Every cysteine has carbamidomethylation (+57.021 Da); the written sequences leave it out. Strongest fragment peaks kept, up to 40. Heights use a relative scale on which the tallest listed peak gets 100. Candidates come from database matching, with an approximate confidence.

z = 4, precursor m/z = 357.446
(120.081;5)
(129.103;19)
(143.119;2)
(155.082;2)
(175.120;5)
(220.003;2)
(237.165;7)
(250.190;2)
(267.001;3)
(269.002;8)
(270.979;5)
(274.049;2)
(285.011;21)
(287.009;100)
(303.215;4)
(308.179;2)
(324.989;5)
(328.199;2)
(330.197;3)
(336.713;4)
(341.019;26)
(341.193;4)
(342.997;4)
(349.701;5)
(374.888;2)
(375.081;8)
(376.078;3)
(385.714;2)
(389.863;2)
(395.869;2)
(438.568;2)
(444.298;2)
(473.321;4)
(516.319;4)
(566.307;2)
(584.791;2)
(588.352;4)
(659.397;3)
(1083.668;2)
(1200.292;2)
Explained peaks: y1 +R at 175.120; y2 +K at 303.215; y4 +GL at 473.321; y4^2 at 237.165; y5 +D at 588.352; y6^2 +A at 330.197; y11^3 at 395.869; y12^3 +K at 438.568; y7-18^2 at 385.714; y11-17^2 at 584.791
Peptide matches:
* LKPGENEADGLKR (fairly confident)
Matched intensity: 13%
Residues whose order the peaks leave open: P3-E7, G10-L11

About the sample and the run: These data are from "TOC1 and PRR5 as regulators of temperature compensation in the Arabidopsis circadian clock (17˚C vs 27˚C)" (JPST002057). Material from Arabidopsis thaliana was analysed. Protein cleavage by trypsin. Data were collected with HCD fragmentation on Orbitrap Exploris 480.